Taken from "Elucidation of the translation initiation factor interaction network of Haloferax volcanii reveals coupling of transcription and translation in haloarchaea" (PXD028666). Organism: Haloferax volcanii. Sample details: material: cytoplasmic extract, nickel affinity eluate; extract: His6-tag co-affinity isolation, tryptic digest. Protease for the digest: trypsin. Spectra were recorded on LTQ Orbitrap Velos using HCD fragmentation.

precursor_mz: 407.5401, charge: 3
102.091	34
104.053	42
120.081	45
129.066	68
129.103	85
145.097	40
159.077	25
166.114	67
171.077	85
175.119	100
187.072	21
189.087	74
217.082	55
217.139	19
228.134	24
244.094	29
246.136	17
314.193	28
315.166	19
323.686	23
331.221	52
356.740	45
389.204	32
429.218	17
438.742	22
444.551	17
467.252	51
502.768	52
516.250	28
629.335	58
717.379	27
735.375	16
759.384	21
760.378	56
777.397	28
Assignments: 175.119 y1; 331.221 y2; 166.114 y2^2; 323.686 y5^2; 777.397 y6; 389.204 y6^2; 438.742 y7^2; 467.252 y8^2; 502.768 y9^2; 217.082 b2; 314.193 y2-NH3; 429.218 y3-NH3; 516.250 y4-NH3; 629.335 y5-NH3; 759.384 y6-H2O; 760.378 y6-NH3; 189.087 a2; 129.066 int. AG; 159.077 int. DA-CO; 187.072 int. DA; 228.134 int. AGV; 244.094 int. DAG; 104.053 immonium M
Possible identities:
- TDAGVMLSDRR | confident, 99%
Chemical formula: C48H85N17O18S | Calculated mass: 1219.5979 Da | Error: +0.5 ppm | Matched intensity: 68% | Backbone bonds with an ion: 7 of 10 | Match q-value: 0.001 | Source protein: Plant-type L-asparaginase (JK351_04110, A0A8T5BZ86) | Residues the ladder does not order: T1-D2, L7-D9